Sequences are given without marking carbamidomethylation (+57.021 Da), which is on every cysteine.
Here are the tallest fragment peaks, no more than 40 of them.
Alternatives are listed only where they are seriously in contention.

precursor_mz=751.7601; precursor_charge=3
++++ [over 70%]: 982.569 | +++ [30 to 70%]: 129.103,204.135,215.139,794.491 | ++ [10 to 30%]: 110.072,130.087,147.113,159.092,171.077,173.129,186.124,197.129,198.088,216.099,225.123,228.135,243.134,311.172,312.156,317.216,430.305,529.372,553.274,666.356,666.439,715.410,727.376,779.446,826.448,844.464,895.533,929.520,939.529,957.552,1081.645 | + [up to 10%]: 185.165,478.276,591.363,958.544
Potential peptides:
  ELSTKWVLNTVSTGAHVLLGK 99%
Calculated monoisotopic mass: 2252.2529 Da; Intensity explained: 76%; Order taken from the database: E1-L2, S3-V7, N9-T10, G14-A15
Peak assignments:
y1+: 147.11
y2+: 204.14
y3+: 317.22
y4+: 430.31
y5+: 529.37
y6+: 666.44
y8+: 794.49
y9+: 895.53
y10+: 982.57
y11+: 1081.65
b2+: 243.13
b7+: 844.46
b8+: 957.55
y1-H2O+: 129.10
y1-NH3+: 130.09
y2-H2O+: 186.12
b2-H2O+: 225.12
b3-H2O+: 312.16
b6-H2O+: 727.38
b7-H2O+: 826.45
b8-H2O+: 939.53
a2+: 215.14
internal NT-H2O: 198.09
internal NT: 216.10
internal LN: 228.14
imm H: 110.07
imm W: 159.09

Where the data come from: The analysed material came from Homo sapiens. Proteolysis was carried out with trypsin. Acquired with HCD fragmentation.